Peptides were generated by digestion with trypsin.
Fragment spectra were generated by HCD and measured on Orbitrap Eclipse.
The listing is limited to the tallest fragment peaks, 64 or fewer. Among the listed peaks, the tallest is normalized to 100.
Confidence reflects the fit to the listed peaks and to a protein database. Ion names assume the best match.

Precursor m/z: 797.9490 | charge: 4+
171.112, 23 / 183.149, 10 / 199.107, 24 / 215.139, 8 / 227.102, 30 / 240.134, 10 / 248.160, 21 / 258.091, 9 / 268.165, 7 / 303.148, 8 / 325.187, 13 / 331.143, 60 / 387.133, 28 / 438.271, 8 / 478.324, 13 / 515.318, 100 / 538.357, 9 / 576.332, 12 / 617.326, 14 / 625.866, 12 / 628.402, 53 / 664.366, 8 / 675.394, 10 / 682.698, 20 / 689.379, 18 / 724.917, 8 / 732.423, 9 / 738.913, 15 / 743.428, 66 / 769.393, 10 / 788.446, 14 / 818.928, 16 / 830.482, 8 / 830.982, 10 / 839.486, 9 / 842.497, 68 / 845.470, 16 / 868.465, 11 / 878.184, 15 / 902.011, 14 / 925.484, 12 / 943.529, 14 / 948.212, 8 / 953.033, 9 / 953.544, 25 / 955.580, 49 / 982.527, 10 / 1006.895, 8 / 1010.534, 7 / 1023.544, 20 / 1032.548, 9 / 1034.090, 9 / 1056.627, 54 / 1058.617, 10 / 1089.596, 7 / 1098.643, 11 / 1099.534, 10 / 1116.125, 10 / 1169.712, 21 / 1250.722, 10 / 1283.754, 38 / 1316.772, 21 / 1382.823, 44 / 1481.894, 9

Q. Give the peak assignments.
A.
- 248.160: y2
- 515.318: y5
- 628.402: y6
- 743.428: y7
- 842.497: y8
- 955.580: y9
- 1056.627: y10
- 1169.712: y11
- 1283.754: y12
- 1382.823: y13
- 1481.894: y14
- 1034.090: y19^2
- 732.423: y20^3
- 1316.772: y24^2
- 878.184: y24^3
- 953.544: y26^3
- 1006.895: y27^3
- 171.112: b2
- 331.143: b3
- 1010.534: b18^2
- 303.148: a3
- 199.107: internal PE-28
- 215.139: internal LT
- 227.102: internal PE
- 258.091: internal C[Carbamidomethyl]P
- 268.165: internal LPG
- 325.187: internal PIN
- 387.133: internal C[Carbamidomethyl]PE
- 438.271: internal PINL
- 664.366: internal PEPINL

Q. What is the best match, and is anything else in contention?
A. GIC[Carbamidomethyl]PEPINLKIFSTHVVNLTLVDLPGITK
Posterior probability: 0.99

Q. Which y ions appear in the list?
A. y2, y5, y6, y7, y8, y9, y10, y11, y12, y13, y14, y19, y20, y24, y26 and y27.

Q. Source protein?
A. dynamin GTPase (Drp1, Q8IHG0), residues 123 to 151.

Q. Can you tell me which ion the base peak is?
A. m/z 515.318 corresponds to y5, i.e. the last 5 residues (PGITK), charge 1+.

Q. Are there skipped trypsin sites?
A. Number missed: 1, directly after K10.